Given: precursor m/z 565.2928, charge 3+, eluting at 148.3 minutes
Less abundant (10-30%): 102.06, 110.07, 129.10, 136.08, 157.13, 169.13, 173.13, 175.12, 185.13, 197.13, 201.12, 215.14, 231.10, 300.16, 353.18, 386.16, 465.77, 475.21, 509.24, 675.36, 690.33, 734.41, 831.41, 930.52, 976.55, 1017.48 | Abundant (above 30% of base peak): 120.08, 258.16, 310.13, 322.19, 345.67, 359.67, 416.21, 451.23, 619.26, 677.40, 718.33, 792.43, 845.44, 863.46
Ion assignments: 718.33 -> b7, 792.43 -> y6, 863.46 -> y7, 359.67 -> b7++, 677.40 -> y5, 322.19 -> y2, 619.26 -> b6, 120.08 -> imm F, 845.44 -> y7-H2O, 310.13 -> b6++, 451.23 -> y3, 416.21 -> b8++, 509.24 -> b10++, 175.12 -> y1, 976.55 -> y8, 1017.48 -> b10, 690.33 -> a7, 110.07 -> imm H, 300.16 -> internal LAD, 157.13 -> internal LA-CO, 831.41 -> b8, 185.13 -> internal LA, 475.21 -> b4, 386.16 -> b3-H2O, 102.06 -> imm E
What it could be: {"HEHASGVLADIIEFR": "high"}
PTMs: none
Molecular formula: C75H116N22O23
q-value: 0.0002
Measured neutral mass: 1692.857 Da

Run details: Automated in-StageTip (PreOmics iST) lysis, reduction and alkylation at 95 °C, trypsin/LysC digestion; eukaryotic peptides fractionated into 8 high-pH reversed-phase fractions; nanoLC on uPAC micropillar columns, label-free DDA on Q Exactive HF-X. Recorded for this sample: organism: Gallus gallus; fraction: high-pH fraction 7. Enzyme used for proteolysis: trypsin. Dissociation method: HCD.